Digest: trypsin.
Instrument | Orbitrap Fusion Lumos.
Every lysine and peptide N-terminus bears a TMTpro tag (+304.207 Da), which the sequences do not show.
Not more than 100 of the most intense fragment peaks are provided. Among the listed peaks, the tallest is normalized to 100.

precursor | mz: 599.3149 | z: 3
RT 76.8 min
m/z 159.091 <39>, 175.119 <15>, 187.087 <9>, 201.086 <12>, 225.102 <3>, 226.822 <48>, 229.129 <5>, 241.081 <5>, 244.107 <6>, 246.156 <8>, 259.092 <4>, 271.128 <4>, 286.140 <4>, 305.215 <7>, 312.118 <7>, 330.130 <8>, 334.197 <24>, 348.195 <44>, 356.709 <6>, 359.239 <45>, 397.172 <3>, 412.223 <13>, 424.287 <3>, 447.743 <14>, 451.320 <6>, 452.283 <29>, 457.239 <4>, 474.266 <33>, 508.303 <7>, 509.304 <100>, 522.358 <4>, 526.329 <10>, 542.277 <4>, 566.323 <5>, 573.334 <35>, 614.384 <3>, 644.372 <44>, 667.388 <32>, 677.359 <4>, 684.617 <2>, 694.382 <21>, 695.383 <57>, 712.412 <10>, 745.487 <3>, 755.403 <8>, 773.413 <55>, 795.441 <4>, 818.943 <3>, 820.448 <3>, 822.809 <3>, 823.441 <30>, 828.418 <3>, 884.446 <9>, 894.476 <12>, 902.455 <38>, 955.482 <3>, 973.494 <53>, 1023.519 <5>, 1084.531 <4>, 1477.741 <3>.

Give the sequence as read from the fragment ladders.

From precursor m/z 599.3149 and charge 3+, the neutral mass comes to 1794.923 Da.

Series: y; read from: C-terminus; start: water plus a proton (19.018):
y1 175.119: +156.101 = R
y2 246.156: +71.037 = A
y3 359.239: +113.083 = L/I
y4 474.266: +115.027 = D
y5 573.334: +99.068 = V
y6 644.372: +71.038 = A
y7 773.413: +129.041 = E
y8 902.455: +129.042 = E
y9 973.494: +71.039 = A
Delta mass, final y ion to intact peptide (MH+): 822.44 = an open gap

b ladder, starting at 1.007 for a proton, read from the N-terminus:
b1 452.283: +451.276 = F with the terminal +304.21
b2 509.304: +57.021 = G
b3 695.383: +186.079 = W
b4 823.441: +128.058 = Q
b5 894.476: +71.035 = A
b6 1023.519: +129.043 = E

The peptide FGWQAEEAVDIAR is the match, with a theoretical mass of 1794.923 Da. These steps cannot tell L from I.

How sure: 99%
Matched peaks:
159.091 → immonium W
175.119 → y1+
201.086 → internal AE
229.129 → y2-NH3+
241.081 → internal EE-H2O
244.107 → internal GW
246.156 → y2+
259.092 → internal EE
286.140 → internal AVD
305.215 → whole tag
312.118 → internal AEE-H2O
330.130 → internal AEE
359.239 → y3+
424.287 → a1+
452.283 → b1+
457.239 → y4-NH3+
474.266 → y4+
509.304 → b2+
542.277 → y10-H2O++
573.334 → y5+
644.372 → y6+
667.388 → a3+
695.383 → b3+
755.403 → y7-H2O+
773.413 → y7+
795.441 → a4+
823.441 → b4+
884.446 → y8-H2O+
894.476 → b5+
902.455 → y8+
955.482 → y9-H2O+
973.494 → y9+
1023.519 → b6+
1084.531 → y10-NH3+